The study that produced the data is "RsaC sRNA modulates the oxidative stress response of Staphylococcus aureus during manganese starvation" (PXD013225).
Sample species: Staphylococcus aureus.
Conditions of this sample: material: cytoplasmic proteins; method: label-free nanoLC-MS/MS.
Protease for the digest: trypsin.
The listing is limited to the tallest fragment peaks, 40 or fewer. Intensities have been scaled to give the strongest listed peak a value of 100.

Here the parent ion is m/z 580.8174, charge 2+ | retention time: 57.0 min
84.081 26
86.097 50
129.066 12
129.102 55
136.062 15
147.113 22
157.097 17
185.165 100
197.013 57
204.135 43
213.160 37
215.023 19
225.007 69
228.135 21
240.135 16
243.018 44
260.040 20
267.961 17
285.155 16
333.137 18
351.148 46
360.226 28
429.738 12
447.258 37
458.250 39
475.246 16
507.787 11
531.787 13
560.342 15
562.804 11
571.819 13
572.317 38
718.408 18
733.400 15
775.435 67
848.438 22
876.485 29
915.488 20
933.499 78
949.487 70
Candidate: AGVGTGGTLSGVGK
Match confidence: 0.99
Also possible: nothing close
Mods: none
Formula: C48H85N15O18
Matched intensity: 50%
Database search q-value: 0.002
From protein: Cysteine synthase (cysK, P63870)
Residues: 177-190
Taxon: Staphylococcus aureus
Measured neutral mass: 1159.620 Da
Specificity: one end was not made by the enzyme
Order not fixed by the main ion series: A1-G2, G7-T8, G11-V12
Identified fragments:
933.499,y11
775.435,y9
129.102,y1-H2O
86.097,immonium L/I
204.135,y2
458.250,y11-H2O 2+
447.258,y5
876.485,y10
360.226,y4
84.081,immonium K-NH3
147.113,y1
228.135,b3
915.488,y11-H2O
718.408,y8
157.097,internal GV
285.155,b4
560.342,y6
571.819,precursor-H2O 2+
129.066,b2
429.738,y10-H2O 2+
507.787,y12-H2O 2+